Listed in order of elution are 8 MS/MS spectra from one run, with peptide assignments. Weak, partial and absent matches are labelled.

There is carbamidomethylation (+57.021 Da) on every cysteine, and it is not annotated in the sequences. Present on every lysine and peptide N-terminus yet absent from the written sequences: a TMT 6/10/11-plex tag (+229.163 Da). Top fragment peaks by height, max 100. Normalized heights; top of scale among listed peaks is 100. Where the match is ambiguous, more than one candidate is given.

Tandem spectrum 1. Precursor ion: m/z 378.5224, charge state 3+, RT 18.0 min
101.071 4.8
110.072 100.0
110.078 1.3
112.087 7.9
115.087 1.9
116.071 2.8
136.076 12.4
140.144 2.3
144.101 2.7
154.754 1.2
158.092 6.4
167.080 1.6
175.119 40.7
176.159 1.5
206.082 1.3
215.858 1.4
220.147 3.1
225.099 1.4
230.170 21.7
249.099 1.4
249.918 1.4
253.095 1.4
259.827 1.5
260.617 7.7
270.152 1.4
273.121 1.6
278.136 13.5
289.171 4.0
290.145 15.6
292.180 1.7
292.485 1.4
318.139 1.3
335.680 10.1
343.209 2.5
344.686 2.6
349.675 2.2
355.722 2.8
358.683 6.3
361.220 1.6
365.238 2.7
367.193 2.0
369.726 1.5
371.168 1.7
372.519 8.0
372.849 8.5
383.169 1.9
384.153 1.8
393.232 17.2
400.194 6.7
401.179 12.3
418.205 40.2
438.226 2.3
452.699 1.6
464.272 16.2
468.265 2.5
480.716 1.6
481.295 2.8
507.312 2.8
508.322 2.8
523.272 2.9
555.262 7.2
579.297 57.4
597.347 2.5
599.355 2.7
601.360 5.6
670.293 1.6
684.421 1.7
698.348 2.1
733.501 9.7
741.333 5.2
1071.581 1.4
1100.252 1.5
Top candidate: YADHQDR
Estimated confidence: 99%
Other possibilities: none
PTMs: only the fixed ones; Explained intensity: 79%
Peak assignments:
- 110.072: Imm-H
- 579.297: b3
- 175.119: y1
- 418.205: y3
- 230.170: tag ion
- 393.232: b1
- 464.272: b2
- 290.145: y2
- 278.136: y4(2+)
- 136.076: Imm-Y
- 401.179: y3-NH3
- 372.849: parent-NH3(3+)
- 372.519: parent-H2O(3+)
- 112.087: Imm-R-NH3
- 555.262: y4
- 400.194: y3-H2O
- 158.092: y1-NH3
- 358.683: b4(2+)
- 741.333: y6
- 101.071: Imm-Q
- 365.238: a1
- 349.675: b4-H2O(2+)
- 698.348: b4-H2O
- 371.168: y6(2+)
- 273.121: y2-NH3
- 670.293: y5
- 253.095: int DH
- 225.099: int DH-CO

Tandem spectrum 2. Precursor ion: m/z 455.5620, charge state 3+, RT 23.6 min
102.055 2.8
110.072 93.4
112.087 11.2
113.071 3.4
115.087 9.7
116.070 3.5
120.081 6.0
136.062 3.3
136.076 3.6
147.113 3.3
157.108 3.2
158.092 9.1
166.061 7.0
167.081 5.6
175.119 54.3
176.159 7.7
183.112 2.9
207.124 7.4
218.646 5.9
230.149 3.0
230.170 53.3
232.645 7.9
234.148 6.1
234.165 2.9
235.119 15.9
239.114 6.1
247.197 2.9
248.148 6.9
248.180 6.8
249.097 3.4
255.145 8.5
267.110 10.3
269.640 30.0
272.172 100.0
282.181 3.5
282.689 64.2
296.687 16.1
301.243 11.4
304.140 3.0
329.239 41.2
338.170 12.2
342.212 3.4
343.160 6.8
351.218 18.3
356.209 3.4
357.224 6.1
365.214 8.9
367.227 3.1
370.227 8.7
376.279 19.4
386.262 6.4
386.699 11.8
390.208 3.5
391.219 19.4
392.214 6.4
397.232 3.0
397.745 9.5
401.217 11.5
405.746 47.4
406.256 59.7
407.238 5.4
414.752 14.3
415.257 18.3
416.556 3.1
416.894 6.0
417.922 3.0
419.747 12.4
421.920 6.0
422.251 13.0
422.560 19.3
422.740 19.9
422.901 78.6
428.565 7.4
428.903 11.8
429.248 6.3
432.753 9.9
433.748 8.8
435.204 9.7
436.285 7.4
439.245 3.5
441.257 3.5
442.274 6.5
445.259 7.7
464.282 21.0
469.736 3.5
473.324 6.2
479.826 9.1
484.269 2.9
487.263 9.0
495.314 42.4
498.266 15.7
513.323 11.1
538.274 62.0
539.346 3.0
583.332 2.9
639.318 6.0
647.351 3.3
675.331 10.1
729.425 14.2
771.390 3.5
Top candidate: VPS[Phospho]PHHEPR
Estimated confidence: 99%
Other possibilities: none
PTMs: phosphorylation on S3; Explained intensity: 52%
Peak assignments:
- 272.172: y2
- 110.072: Imm-H
- 422.901: parent-H3PO4(3+)
- 538.274: y4
- 175.119: y1
- 230.170: tag ion
- 495.314: b3-H3PO4
- 329.239: b1
- 269.640: y4(2+)
- 235.119: int PH
- 498.266: b7-H3PO4(2+)
- 729.425: b5-H3PO4
- 338.170: y5(2+)
- 386.699: y6(2+)
- 401.217: y3
- 301.243: a1
- 112.087: Imm-R-NH3
- 267.110: int HE
- 675.331: y5
- 158.092: y1-NH3
- 365.214: b5-H3PO4(2+)
- 433.748: b6-H3PO4(2+)
- 255.145: y2-NH3
- 207.124: int PH-CO
- 239.114: int HE-CO
- 469.736: y8-H3PO4(2+)
- 249.097: int HE-H2O
- 157.108: y1-H2O
- 102.055: Imm-E

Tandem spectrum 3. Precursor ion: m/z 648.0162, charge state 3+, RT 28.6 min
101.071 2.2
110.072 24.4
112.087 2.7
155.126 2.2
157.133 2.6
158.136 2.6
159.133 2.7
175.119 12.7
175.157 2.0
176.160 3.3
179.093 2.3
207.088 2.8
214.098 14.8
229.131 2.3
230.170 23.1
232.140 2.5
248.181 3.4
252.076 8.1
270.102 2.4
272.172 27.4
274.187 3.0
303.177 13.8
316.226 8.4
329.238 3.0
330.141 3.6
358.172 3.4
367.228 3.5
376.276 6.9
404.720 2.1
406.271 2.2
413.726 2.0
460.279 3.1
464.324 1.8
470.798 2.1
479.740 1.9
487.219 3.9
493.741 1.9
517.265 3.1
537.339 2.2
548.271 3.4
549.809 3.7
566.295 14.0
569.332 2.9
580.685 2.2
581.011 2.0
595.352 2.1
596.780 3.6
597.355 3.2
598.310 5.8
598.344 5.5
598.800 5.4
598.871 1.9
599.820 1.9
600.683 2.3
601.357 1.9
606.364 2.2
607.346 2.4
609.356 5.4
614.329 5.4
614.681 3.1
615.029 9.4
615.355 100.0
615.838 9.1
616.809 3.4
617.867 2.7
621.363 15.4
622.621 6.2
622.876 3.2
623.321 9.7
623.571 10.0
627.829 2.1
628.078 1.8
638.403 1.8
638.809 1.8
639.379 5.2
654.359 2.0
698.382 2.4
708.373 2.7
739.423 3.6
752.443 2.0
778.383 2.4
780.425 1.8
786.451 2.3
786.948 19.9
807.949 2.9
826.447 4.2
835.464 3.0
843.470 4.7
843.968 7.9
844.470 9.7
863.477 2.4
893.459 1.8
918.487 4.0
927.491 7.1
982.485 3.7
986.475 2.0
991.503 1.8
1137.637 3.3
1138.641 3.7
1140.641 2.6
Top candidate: HGLTHEELKS[Phospho]PR
Estimated confidence: 98%
Other possibilities: none
PTMs: phosphorylation on S10; Explained intensity: 40%
Peak assignments:
- 615.355: parent-H3PO4(3+)
- 272.172: y2
- 110.072: Imm-H
- 230.170: tag ion
- 786.948: b10-H3PO4(2+)
- 175.119: y1
- 739.423: y11-H3PO4(2+)
- 367.228: b1
- 517.265: b7(2+)
- 835.464: b11-H3PO4(2+)
- 112.087: Imm-R-NH3
- 406.271: y5-H3PO4(2+)
- 537.339: b3
- 470.798: y6-H3PO4(2+)
- 752.443: b9(2+)
- 654.359: y9-H3PO4(2+)

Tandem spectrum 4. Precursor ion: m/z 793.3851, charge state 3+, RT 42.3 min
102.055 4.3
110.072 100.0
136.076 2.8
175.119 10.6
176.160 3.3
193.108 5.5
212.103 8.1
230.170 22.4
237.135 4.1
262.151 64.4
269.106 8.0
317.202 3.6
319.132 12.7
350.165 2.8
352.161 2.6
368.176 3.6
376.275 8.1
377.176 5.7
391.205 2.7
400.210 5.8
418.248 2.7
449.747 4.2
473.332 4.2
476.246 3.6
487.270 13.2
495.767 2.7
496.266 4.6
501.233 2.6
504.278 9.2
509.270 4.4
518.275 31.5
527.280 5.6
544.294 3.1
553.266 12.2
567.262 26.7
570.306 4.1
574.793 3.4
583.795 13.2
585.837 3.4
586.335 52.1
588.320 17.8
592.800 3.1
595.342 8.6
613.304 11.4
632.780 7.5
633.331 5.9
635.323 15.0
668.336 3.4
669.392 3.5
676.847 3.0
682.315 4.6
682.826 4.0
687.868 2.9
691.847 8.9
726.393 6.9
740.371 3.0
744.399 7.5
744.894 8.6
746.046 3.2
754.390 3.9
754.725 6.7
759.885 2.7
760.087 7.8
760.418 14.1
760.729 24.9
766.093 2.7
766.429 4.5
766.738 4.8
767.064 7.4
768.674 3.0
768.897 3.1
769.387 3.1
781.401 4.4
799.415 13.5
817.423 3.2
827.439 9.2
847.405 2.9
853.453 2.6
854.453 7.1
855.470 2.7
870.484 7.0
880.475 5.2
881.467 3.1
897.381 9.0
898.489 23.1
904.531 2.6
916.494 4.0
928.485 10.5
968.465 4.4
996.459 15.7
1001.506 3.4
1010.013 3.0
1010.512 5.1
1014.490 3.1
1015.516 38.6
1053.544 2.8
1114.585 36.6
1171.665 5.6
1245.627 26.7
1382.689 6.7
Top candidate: STS[Phospho]TPNVHMVSTTLHVDSR
Estimated confidence: 70%
Other possibilities: STST[Phospho]PNVHMVSTTLHVDSR - 25%
Peak assignments for the leading candidate:
- 110.072: Imm-H
- 262.151: y2
- 1015.516: y9
- 1114.585: y10
- 518.275: b8-H3PO4(2+)
- 567.262: b8(2+)
- 1245.627: y11
- 760.729: parent-H3PO4(3+)
- 898.489: b7-H3PO4
- 230.170: tag ion
- 588.320: b4-H3PO4
- 996.459: b7
- 799.415: b6-H3PO4
- 583.795: b9-H3PO4(2+)
- 487.270: b3-H3PO4
- 613.304: y5
- 175.119: y1
- 928.485: y8
- 827.439: y7
- 897.381: b6
- 691.847: y12(2+)
- 212.103: int PN
- 269.106: int HM
- 632.780: b9(2+)
- 726.393: y6
- 1382.689: y12
- 633.331: b10-H3PO4(2+)
- 377.176: y3
- 1010.512: b17-H3PO4(2+)+i
- 682.315: b10(2+)
- 968.465: a7
- 237.135: int VH
- 476.246: y4
- 317.202: b1
- 368.176: int VHM
- 1010.013: b17-H3PO4(2+)
- 676.847: b11-H3PO4(2+)
- 418.248: b2
- 352.161: int HVD

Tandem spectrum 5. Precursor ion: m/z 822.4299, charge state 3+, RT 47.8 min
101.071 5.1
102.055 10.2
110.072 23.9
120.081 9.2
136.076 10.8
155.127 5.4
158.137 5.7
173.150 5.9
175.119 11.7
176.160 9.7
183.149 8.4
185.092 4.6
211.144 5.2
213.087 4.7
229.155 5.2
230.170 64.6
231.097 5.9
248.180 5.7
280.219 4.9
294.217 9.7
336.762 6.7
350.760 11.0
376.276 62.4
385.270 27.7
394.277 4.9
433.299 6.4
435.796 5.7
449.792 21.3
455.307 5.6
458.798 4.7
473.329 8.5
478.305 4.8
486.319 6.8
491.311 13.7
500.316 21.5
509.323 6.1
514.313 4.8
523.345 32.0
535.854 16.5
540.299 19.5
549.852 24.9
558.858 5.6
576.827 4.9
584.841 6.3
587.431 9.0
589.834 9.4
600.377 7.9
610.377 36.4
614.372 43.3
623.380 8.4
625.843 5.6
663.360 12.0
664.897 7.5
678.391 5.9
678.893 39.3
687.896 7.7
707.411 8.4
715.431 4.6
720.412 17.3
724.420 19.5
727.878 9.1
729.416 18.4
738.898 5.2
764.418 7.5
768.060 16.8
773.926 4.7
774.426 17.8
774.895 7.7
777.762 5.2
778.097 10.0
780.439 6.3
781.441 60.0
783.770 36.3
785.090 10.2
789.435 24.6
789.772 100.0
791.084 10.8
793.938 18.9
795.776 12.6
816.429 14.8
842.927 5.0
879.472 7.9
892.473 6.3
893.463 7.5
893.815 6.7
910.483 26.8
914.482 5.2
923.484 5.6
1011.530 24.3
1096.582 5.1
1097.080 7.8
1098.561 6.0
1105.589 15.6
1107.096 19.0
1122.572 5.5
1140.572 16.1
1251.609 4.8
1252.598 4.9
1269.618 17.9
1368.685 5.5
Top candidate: KLS[Phospho]ETVEETEGNSFK
Estimated confidence: 90%
Other possibilities: KLSET[Phospho]VEETEGNSFK - 10%
PTMs: phosphorylation on S3; Explained intensity: 61%
Peak assignments for the leading candidate:
- 789.772: parent-H3PO4(3+)
- 230.170: tag ion
- 376.276: y1
- 781.441: y5
- 614.372: b7-H3PO4(2+)
- 678.893: b8-H3PO4(2+)
- 610.377: y3
- 523.345: y2
- 385.270: b3-H3PO4(2+)
- 910.483: y6
- 549.852: b6-H3PO4(2+)
- 1011.530: y7
- 500.316: b5-H3PO4(2+)
- 449.792: b4-H3PO4(2+)
- 724.420: y4
- 540.299: b5-H2O(2+)
- 793.938: b10-H3PO4(2+)
- 729.416: b9-H3PO4(2+)
- 1269.618: y9
- 1140.572: y8
- 816.429: parent-H2O(3+)
- 663.360: b7(2+)
- 350.760: b2(2+)
- 102.055: Imm-E
- 294.217: b1(2+)
- 589.834: b6-H2O(2+)
- 120.081: Imm-F
- 727.878: b8(2+)
- 587.431: b1
- 879.472: b12-H3PO4(2+)
- 764.418: y5-NH3
- 893.463: y6-NH3
- 892.473: y6-H2O
- 231.097: int ET
- 1368.685: y10
- 1122.572: y8-H2O
- 842.927: b10(2+)
- 1252.598: y9-NH3
- 1251.609: y9-H2O
- 213.087: int ET-H2O

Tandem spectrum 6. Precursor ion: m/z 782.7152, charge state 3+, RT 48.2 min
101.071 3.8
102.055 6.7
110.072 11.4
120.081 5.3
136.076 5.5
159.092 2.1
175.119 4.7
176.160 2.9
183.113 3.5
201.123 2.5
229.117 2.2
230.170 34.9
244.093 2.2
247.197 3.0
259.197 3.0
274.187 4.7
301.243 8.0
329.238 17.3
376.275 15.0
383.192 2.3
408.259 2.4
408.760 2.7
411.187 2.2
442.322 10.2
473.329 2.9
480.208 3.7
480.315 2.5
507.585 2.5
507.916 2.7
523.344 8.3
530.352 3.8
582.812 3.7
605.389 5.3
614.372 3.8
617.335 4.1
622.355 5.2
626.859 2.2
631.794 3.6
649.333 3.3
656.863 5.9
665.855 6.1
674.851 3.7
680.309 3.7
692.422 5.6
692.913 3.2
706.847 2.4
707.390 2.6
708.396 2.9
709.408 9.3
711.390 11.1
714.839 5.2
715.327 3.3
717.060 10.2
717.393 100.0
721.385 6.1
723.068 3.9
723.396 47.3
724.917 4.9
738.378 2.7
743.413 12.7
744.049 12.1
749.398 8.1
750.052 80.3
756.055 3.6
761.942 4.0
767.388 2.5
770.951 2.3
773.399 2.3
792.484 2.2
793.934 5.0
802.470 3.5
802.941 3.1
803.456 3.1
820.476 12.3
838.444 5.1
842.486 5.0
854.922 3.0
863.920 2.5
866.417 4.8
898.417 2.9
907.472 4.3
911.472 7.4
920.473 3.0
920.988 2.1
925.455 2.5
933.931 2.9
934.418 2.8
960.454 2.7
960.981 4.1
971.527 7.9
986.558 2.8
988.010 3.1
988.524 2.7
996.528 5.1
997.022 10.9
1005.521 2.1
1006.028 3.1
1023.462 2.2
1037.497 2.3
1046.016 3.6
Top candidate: VIYSQPS[Phospho]TRS[Phospho]EGEFK
Estimated confidence: 90%
Other possibilities: none
PTMs: phosphorylation on S7 and phosphorylation on S10; Explained intensity: 37%
Peak assignments:
- 750.052: parent-H3PO4(3+)
- 230.170: tag ion
- 329.238: b1
- 376.275: y1
- 820.476: b5
- 442.322: b2
- 709.408: y4
- 523.344: y2
- 301.243: a1
- 102.055: Imm-E
- 692.422: b4
- 136.076: Imm-Y
- 605.389: b3
- 120.081: Imm-F
- 714.839: y10-H3PO4(2+)
- 622.355: b9-H3PO4(2+)
- 838.444: y5
- 907.472: y6-H3PO4
- 101.071: Imm-Q
- 582.812: y8-H3PO4(2+)
- 802.470: b5-H2O
- 803.456: b5-NH3
- 986.558: b7-H3PO4
- 960.454: y14-H3PO4(2+)
- 792.484: a5

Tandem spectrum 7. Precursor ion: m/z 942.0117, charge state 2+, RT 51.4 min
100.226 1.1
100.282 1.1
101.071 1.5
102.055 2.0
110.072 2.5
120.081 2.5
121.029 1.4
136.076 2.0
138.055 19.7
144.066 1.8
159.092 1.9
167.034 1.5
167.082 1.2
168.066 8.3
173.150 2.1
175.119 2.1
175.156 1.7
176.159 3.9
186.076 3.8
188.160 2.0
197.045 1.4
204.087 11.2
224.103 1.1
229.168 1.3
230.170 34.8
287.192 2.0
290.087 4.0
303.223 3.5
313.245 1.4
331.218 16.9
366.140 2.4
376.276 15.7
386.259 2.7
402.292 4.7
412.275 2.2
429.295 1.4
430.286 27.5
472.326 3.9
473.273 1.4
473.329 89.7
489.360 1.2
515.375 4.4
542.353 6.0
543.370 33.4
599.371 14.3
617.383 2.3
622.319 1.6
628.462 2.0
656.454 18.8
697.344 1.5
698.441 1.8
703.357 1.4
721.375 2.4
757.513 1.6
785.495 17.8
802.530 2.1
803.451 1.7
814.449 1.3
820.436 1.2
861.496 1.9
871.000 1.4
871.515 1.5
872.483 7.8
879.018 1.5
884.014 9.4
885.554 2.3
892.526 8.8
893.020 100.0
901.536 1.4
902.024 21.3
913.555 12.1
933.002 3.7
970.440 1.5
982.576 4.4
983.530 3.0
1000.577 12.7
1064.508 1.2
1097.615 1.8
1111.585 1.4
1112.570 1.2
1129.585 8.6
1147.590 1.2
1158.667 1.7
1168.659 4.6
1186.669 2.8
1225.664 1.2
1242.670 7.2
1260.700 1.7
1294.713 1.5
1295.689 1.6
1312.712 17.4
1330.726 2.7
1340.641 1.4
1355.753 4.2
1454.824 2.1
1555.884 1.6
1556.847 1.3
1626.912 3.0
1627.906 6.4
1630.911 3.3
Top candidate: TVIIEQSWGS[Phospho]PK
Estimated confidence: 99%
Other possibilities: none
PTMs: phosphorylation on S10; Explained intensity: 70%
Peak assignments:
- 893.020: parent-H3PO4(2+)
- 473.329: y2
- 230.170: tag ion
- 543.370: b3
- 430.286: b2
- 656.454: b4
- 785.495: b5
- 1312.712: b10-H3PO4
- 331.218: b1
- 376.276: y1
- 599.371: y4-H3PO4
- 913.555: b6
- 1129.585: y8-H3PO4
- 872.483: y6-H3PO4
- 1242.670: y9-H3PO4
- 542.353: y3-H3PO4
- 402.292: a2
- 1168.659: b8-H2O
- 515.375: a3
- 982.576: b7-H2O
- 1355.753: y10-H3PO4
- 933.002: parent-H2O(2+)
- 303.223: a1
- 1186.669: b8
- 412.275: b2-H2O
- 1454.824: y11-H3PO4
- 102.055: Imm-E
- 628.462: a4
- 159.092: Imm-W
- 1158.667: a8
- 622.319: y3-H2O
- 101.071: Imm-Q
- 697.344: y4
- 1340.641: y9

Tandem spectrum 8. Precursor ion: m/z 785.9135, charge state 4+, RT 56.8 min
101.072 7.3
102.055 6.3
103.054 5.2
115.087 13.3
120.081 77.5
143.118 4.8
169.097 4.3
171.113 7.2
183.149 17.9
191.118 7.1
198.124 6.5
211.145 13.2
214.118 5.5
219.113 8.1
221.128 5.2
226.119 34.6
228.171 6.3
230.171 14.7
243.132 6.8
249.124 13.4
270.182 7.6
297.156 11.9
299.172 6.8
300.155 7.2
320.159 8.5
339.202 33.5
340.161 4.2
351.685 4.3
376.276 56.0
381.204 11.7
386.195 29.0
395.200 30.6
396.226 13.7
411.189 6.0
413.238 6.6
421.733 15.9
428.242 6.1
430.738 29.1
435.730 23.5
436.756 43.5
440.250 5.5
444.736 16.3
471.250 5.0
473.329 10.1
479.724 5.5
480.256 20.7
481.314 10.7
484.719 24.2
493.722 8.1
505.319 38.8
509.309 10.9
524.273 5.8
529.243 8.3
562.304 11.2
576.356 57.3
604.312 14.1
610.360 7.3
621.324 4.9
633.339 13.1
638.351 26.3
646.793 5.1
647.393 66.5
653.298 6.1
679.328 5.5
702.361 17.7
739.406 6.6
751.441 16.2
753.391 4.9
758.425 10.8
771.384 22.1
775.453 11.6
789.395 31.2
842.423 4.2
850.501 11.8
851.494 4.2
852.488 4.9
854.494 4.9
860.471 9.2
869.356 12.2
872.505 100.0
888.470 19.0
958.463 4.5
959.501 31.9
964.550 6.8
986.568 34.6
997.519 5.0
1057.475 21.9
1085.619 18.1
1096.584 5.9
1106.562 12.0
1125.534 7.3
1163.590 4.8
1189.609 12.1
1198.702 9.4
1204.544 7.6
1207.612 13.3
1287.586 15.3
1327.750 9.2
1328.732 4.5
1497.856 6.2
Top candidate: SSGTAS[Phospho]SVAFTPLQGLEIVNPQAAEK
Estimated confidence: 90%
Other possibilities: none
PTMs: phosphorylation on S6; Explained intensity: 66%
Peak assignments:
- 872.505: y6
- 120.081: Imm-F
- 647.393: y4
- 576.356: y3
- 376.276: y1
- 436.756: y6(2+)
- 505.319: y2
- 226.119: int PQ
- 339.202: int PLQ
- 959.501: b9-H3PO4
- 789.395: b7-H3PO4
- 638.351: int PLQGLE
- 1057.475: b9
- 888.470: b8-H3PO4
- 1085.619: y8
- 183.149: int PL-CO
- 702.361: b6-H3PO4
- 1287.586: b11-H2O
- 230.171: tag ion
- 396.226: int PLQG
- 249.124: int FT
- 1207.612: b11-H3PO4
- 211.145: int PL
- 633.339: b5
- 869.356: b7-H2O
- 1106.562: b10-H3PO4
- 297.156: int PQA
- 775.453: y5
- 562.304: b4
- 509.309: int PLQGL
- 758.425: y5-NH3
- 1198.702: y9
- 1327.750: y10
- 320.159: int AFT
- 219.113: int AF
- 1204.544: b10
- 101.072: Imm-Q
- 300.155: int GLE
- 171.113: int VA
- 191.118: int AF-CO
- 243.132: int LE
- 299.172: int LQG
- 413.238: int GLEI
- 198.124: int PQ-CO
- 102.055: Imm-E
- 1497.856: y12
- 428.242: y6-NH3(2+)
- 214.118: int VN
- 440.250: int TPLQ
- 221.128: int FT-CO
- 854.494: y6-H2O
- 143.118: int VA-CO
- 340.161: int NPQ

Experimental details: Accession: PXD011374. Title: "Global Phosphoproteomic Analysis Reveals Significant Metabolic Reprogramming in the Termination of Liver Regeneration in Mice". Sample origin: Mus musculus. The sample: material: liver; extract: phosphopeptides (IMAC enrichment). Protease: trypsin. Spectra from Q Exactive Plus, fragmentation method HCD.